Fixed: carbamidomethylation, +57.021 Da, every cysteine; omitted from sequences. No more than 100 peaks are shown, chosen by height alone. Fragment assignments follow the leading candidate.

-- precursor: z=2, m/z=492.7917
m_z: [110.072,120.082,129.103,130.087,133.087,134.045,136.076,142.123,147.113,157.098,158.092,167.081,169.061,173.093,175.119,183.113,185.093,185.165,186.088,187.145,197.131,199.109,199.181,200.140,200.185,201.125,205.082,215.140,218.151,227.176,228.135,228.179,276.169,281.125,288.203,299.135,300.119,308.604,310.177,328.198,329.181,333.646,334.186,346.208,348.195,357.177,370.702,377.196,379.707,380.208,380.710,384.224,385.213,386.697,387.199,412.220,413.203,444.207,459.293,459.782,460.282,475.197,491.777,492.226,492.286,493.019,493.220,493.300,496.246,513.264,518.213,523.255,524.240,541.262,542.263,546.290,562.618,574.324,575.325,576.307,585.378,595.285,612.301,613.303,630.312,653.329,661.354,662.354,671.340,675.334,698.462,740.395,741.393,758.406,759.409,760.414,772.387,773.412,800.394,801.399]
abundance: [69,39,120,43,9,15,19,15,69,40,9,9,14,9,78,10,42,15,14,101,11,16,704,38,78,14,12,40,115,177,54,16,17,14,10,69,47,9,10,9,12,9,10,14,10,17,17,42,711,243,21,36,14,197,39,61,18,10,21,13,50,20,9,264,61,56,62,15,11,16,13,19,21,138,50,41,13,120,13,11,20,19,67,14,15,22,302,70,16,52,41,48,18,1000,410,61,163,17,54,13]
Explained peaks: y1 at 147.113 | y2 at 218.151 | y3 at 346.208 | y4 at 459.293 | y5 at 574.324 | y6 at 661.354 | y7 at 758.406 | y7^2 at 379.707 | b2 at 227.176 | y1-18 at 129.103 | y1-17 at 130.087 | y2-18 at 200.140 | y2-17 at 201.125 | y3-18 at 328.198 | y3-17 at 329.181 | y7-18 at 740.395 | y7-18^2 at 370.702 | a2 at 199.181 | internal-PS-28 at 157.098 | internal-PS-18 at 167.081 | internal-PS at 185.093 | internal-PSN[Deamidated] at 300.119 | internal-N[Deamidated]LQ at 357.177 | internal-IPSN[Deamidated] at 413.203 | internal-SN[Deamidated]LQ at 444.207 | internal-PSN[Deamidated]LQ at 541.262 | internal-PSN[Deamidated]LQA at 612.301 | a2 iso1 at 200.185 | b2 iso1 at 228.179 | y7^2 iso1 at 380.208 | y7^2 iso2 at 380.710 | internal-PSN[Deamidated]LQ iso1 at 542.263 | y5 iso1 at 575.325 | internal-PSN[Deamidated]LQA iso1 at 613.303 | y6 iso1 at 662.354 | y7-18 iso1 at 741.393 | y7 iso1 at 759.409 | y7 iso2 at 760.414
Proposed peptide: IIPSN[Deamidated]LQAK
Reliability: fairly high
Also possible: IIPSNLQ[Deamidated]AK (very low)
Modified residues: deamidation on N5
Intensity explained: 69%
From protein: Integrin alpha-9 (ITGA9, Q13797)
Location: 164-172
Taxon: Homo sapiens
Order taken from the database: none

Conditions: Taxonomy: Homo sapiens. The method of fragmentation was HCD.